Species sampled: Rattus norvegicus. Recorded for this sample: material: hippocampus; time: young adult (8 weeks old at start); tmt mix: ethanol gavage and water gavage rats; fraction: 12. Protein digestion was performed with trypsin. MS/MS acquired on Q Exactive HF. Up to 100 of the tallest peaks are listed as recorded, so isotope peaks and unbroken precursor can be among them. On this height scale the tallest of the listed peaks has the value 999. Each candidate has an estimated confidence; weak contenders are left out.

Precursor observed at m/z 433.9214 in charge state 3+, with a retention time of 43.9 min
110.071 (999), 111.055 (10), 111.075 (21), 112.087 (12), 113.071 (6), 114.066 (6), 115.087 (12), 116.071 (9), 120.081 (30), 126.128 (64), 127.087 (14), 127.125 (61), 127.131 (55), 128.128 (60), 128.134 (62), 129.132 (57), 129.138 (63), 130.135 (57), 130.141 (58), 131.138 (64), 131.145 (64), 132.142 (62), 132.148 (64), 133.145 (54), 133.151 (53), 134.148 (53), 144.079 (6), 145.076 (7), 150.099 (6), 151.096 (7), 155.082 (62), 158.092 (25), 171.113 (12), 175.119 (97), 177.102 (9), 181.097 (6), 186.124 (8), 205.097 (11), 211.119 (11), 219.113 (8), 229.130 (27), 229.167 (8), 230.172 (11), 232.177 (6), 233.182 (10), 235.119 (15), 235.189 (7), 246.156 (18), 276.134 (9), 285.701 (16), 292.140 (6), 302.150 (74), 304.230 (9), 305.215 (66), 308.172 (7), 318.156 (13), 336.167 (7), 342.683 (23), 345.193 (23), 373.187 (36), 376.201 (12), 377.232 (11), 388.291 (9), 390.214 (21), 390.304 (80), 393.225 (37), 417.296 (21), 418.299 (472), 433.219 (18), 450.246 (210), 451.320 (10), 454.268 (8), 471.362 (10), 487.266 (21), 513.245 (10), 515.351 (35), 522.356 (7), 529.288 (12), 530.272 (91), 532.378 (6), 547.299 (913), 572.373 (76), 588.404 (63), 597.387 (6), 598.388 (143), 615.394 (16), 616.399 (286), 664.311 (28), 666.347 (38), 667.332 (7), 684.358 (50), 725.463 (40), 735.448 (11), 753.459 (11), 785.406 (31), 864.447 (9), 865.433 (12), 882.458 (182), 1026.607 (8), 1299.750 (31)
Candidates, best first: {"[+304.2071]-LPTHPGFAR": "very strong"}
Modifications: a TMTpro tag on the N-terminus; Elemental formula: C54[13C]7H95N15[15N]2O14; Precursor mass error: +0.3 ppm; Share of listed intensity explained: 91%; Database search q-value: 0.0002; Precursor neutral mass: 1298.742 Da; Stretches of unproven order: none
Peaks accounted for: y1 at 175.119, y2 at 246.156, y3 at 393.225, y4 at 450.246, y5 at 547.299, y6 at 684.358, y6(2+) at 342.683, y7 at 785.406, y8 at 882.458, b1 at 418.299, b2 at 515.351, b3 at 616.399, b4 at 753.459, b4(2+) at 377.232, b6(2+) at 454.268, y1-NH3 at 158.092, y2-NH3 at 229.130, y3-NH3 at 376.201, y5-NH3 at 530.272, y6-NH3 at 667.332, y8-H2O at 864.447, y8-NH3 at 865.433, b3-H2O at 598.388, b4-H2O at 735.448, a1 at 390.304, a3 at 588.404, a4 at 725.463, precursor at 1299.750, int(PG-CO) at 127.087, int(PG) at 155.082, int(GF-CO) at 177.102, int(GF) at 205.097, int(FA) at 219.113, int(HP) at 235.119, int(GFA) at 276.134, int(HPG) at 292.140, int(PGF) at 302.150, int(PTH-H2O) at 318.156, int(PTH) at 336.167, int(PGFA) at 373.187, int(PTHP) at 433.219, H immonium at 110.071, R-NH3 immonium at 112.087, F immonium at 120.081, cleaved tag at 305.215, reporter ion at 126.128, reporter ion at 127.125, reporter ion at 127.131, reporter ion at 128.128, reporter ion at 128.134, reporter ion at 129.132, reporter ion at 129.138, reporter ion at 130.135, reporter ion at 130.141, reporter ion at 131.138, reporter ion at 131.145, reporter ion at 132.142, reporter ion at 132.148, reporter ion at 133.145, reporter ion at 133.151, reporter ion at 134.148, H immonium iso1 at 111.075